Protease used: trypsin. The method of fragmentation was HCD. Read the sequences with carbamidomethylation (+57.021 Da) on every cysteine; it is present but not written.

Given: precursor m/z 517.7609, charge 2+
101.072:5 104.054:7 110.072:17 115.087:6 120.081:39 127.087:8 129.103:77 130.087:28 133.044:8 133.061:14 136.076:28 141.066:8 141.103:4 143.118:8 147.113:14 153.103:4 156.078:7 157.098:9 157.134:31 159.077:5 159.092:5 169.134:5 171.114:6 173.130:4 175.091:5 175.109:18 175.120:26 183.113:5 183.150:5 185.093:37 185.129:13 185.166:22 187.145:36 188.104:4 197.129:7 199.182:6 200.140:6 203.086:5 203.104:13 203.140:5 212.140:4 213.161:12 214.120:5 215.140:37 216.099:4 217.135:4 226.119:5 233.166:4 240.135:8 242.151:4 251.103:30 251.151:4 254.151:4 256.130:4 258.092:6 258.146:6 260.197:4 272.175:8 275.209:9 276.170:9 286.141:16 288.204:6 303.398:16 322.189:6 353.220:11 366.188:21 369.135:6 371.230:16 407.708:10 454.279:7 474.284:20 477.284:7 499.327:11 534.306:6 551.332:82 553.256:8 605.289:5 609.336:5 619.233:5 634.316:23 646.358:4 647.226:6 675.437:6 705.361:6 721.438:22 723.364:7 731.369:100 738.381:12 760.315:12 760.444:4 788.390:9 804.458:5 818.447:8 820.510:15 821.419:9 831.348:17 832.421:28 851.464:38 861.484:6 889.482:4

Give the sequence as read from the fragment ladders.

Precursor record: m/z 517.7609 | charge 2+ | neutral mass 1033.507 Da.

y series from the C-terminal end, starting value H2O + H+ (19.018):
y1 175.120: +156.102 = R
y2 288.204: +113.084 = L/I
y3 474.284: +186.080 = W
y4 634.316: +160.032 = C(+57.02)
y5 731.369: +97.053 = P
y6 832.421: +101.052 = T
Step from the last y ion to MH+: 202.09 = a gap (could be A + M, or T + T, in either order)

From these steps alone: {202.09}TPCWLR. Read L as L or I.

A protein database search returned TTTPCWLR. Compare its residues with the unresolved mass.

TT weighs 202.095, for the gap of 202.09.
Whole peptide: calculated 1033.502 Da, measured 1033.507.

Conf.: confident, 99%
Matched peaks: y1 (175.120) | y2 (288.204) | y3 (474.284) | y4 (634.316) | y5 (731.369) | y5^2 (366.188) | y6 (832.421) | b2 (203.104) | y6-H2O^2 (407.708) | b2-H2O (185.093) | b3-H2O (286.141) | a2 (175.109) | immonium C(cam) (133.044) | immonium W (159.092)